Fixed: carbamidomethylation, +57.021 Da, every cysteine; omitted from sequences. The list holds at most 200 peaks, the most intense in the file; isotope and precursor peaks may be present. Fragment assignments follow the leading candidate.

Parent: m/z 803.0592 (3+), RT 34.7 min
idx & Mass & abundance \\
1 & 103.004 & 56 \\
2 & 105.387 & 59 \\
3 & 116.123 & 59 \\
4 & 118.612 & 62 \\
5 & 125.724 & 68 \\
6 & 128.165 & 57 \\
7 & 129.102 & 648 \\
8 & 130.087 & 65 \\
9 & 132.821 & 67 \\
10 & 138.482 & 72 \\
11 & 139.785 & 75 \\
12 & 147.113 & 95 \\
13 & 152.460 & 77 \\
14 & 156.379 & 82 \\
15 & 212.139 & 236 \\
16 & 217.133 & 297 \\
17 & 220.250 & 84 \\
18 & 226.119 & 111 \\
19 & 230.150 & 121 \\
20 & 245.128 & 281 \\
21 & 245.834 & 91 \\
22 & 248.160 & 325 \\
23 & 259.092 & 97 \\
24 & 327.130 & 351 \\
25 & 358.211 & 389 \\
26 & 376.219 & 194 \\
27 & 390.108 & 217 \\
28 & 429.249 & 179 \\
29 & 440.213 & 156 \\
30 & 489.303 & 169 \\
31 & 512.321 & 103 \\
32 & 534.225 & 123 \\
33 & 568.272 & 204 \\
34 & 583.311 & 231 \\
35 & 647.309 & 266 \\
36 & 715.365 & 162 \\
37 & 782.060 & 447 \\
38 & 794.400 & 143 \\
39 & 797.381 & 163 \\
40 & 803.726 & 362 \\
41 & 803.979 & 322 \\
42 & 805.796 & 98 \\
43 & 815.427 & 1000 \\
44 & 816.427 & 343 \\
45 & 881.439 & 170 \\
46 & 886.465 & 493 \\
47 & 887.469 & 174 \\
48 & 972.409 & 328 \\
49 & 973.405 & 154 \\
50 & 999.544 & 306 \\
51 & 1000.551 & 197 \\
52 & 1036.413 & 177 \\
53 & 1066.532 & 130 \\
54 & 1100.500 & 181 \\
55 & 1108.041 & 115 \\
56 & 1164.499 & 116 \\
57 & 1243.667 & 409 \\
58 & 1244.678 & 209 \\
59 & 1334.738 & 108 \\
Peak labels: y1-18 = 129.102, y1-17 = 130.087, y1 = 147.113, b2-64 = 212.139, int. PF-28 = 217.133, y2-18 = 230.150, int. PF = 245.128, y2 = 248.160, int. EE = 259.092, int. PND = 327.130, y3-18 = 358.211, y3 = 376.219, int. CGGD = 390.108, int. PFLA = 429.249, int. PNDL = 440.213, y4 = 489.303, b4 = 534.225, int. PNDLQ = 568.272, b5-64 = 583.311, b5 = 647.309, p-17^3 = 797.381, y7 = 815.427, y7 iso1 = 816.427, y8 = 886.465, y8 iso1 = 887.469, b9-64 = 972.409, b9-64 iso1 = 973.405, y9 = 999.544, y9 iso1 = 1000.551, b9 = 1036.413, y19^2 = 1066.532, b10-64 = 1100.500, b10 = 1164.499, y11 = 1243.667, y11 iso1 = 1244.678
Proposed sequence: KM(+15.99)EEICGGDKPFLAPNDLQTK, 0.99
Chemical formula: C103H167N27O35S2 | Explained intensity: 75% | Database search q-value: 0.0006 | Neutral mass: 2406.156 Da | Order taken from the database: K1-M2, C6-D9, P11-F12, P15-D17

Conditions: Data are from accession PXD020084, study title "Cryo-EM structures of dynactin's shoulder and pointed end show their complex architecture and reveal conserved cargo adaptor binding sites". The sample originates from Homo sapiens. Recorded for this sample: run type: fraction series; material: purified dynactin complex from brain; treatment: BS3 crosslinking; dose: 1.5 mM BS3; time: 2 hours crosslinking at 4 °C; extract: strong cation exchange crosslink enrichment; fraction: SCX fractions 20-21. The enzyme used for digestion was trypsin. Acquisition instrument: Orbitrap Fusion Lumos.